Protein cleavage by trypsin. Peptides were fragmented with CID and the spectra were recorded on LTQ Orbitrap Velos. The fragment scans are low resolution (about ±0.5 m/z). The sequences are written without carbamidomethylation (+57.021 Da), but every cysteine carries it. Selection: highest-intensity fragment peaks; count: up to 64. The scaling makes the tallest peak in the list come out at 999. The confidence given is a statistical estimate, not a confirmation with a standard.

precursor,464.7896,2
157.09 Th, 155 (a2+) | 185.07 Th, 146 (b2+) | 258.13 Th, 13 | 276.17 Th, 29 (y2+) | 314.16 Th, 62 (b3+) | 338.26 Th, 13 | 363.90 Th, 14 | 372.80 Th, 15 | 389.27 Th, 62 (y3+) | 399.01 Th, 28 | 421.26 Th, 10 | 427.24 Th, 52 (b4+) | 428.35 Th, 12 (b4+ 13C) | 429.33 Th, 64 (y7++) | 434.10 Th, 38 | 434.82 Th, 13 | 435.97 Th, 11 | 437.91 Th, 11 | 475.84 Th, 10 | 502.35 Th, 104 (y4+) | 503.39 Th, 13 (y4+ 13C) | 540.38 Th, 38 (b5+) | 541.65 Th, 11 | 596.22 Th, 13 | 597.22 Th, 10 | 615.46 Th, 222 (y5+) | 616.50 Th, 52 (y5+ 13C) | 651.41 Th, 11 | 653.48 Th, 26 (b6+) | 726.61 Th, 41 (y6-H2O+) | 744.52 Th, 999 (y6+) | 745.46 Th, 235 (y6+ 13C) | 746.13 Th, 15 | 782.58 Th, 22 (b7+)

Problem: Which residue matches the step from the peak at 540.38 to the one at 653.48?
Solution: The interval measures 113.10 and matches leucine or isoleucine (L/I), residue mass 113.08.

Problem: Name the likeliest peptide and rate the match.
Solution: AIEIILEK (99%)

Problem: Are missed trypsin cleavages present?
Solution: None present.

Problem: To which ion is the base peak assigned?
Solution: Peak at m/z 744.52, assigned y6+: the last 6 residues (EIILEK), charge 1+.

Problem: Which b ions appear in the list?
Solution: b2, b3, b4, b5, b6 and b7.